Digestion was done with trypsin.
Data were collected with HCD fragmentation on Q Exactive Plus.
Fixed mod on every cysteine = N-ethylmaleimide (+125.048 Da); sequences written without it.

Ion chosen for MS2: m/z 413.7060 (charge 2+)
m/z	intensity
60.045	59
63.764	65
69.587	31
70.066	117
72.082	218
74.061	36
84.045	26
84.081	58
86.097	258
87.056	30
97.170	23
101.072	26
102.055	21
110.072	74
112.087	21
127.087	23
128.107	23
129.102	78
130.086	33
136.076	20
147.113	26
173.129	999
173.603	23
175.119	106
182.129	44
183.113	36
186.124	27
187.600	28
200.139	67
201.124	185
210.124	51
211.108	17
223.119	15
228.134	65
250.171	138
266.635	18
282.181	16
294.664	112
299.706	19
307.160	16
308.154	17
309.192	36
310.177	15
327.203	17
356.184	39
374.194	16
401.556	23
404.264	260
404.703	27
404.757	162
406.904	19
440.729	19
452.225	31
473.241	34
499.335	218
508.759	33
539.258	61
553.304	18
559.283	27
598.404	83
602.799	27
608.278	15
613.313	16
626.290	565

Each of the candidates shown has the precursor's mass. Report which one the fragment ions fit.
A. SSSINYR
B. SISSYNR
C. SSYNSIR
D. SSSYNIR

Selected: B, SISSYNR.

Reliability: 90%
Identified fragments: [(60.045, "a_1"), (86.097, "immonium L/I"), (87.056, "immonium N"), (112.087, "immonium R-17"), (136.076, "immonium Y"), (173.129, "a_2"), (175.119, "y_1"), (183.113, "b_2-18"), (201.124, "b_2"), (404.703, "parent-18^2"), (452.225, "y_3"), (539.258, "y_4"), (608.278, "y_5-18"), (626.290, "y_5")]